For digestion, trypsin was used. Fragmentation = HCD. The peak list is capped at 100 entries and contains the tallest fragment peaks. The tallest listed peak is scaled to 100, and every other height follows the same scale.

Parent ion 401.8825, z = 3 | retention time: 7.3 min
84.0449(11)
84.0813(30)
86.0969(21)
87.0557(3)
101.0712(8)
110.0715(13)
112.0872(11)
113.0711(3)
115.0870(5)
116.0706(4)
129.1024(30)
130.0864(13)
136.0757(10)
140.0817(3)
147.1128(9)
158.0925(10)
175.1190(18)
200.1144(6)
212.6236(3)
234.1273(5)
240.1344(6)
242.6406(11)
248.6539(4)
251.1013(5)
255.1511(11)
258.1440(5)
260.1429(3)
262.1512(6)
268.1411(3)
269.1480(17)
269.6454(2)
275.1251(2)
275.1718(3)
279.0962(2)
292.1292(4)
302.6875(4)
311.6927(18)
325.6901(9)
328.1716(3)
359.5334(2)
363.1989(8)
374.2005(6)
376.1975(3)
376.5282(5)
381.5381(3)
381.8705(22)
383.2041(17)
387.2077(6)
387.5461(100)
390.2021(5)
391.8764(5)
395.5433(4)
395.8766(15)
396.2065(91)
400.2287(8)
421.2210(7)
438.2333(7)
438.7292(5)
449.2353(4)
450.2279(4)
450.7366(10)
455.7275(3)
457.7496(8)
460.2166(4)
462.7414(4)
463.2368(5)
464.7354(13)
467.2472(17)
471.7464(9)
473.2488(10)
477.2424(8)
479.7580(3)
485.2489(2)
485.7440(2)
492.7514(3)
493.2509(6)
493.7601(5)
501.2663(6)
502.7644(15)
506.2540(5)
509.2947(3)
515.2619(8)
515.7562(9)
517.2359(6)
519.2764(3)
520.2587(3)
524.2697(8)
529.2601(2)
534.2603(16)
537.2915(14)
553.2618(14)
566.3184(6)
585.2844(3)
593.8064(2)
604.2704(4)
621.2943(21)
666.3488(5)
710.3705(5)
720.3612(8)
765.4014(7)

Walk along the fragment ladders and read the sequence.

For the precursor at m/z 401.8825 in charge state 3+, the neutral mass is 1202.626 Da.

y ladder, read from the C-terminal end, beginning with water plus a proton (19.018):
y1 175.1190: +156.1012 = R
y2 262.1512: +87.0322 = S
y3 363.1989: +101.0477 = T
y4 477.2424: +114.0435 = N
y5 534.2603: +57.0179 = G
y6 621.2943: +87.0340 = S
y7 720.3612: +99.0669 = V
Spacing between the final y ion and MH+: 483.27 = a gap (residues unknown)

b fragments, read from the N-terminus, starting with one proton (1.007):
b ion 200.1144: +199.1071 = tentatively A + Q, order unknown
b ion 328.1716: +128.0572 = Q

Given the precursor mass, the b ion at 328.1716 and the y ion at 720.3612 break bonds that are 156.11 apart: R

Reading, N- to C-terminus: [199.1071]QRVSGNTSR (unresolved stretches are given as masses).

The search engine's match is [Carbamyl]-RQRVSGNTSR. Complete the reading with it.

199.1071: [Carbamyl]-R, 199.107 by calculation
Peptide mass: 1202.623 Da (calculated).

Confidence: 99%
Fragment matches: p-NH3³⁺ 396.2065, y6 621.2943, y1 175.1190, b3-NH3 467.2472, y5 534.2603, p-H2O³⁺ 395.8766, y9²⁺ 502.7644, imm R-NH3 112.0872, imm Q-NH3 84.0449, b3²⁺ 242.6406, y1-NH3 158.0925, b8²⁺ 471.7464, y3 363.1989, internal RVSG 400.2287, imm Q 101.0712, y7 720.3612, b9²⁺ 515.2619, y4 477.2424, b7²⁺ 421.2210, y5-NH3 517.2359, y2 262.1512, b1 200.1144, b4-NH3 566.3184, b9-H2O²⁺ 506.2540, b3-NH3²⁺ 234.1273, b8-NH3²⁺ 463.2368, b6-NH3 710.3705, y9-H2O²⁺ 493.7601, y8²⁺ 438.7292, y6-NH3 604.2704, b8-H2O²⁺ 462.7414, y4-NH3 460.2166, imm N 87.0557, b2 328.1716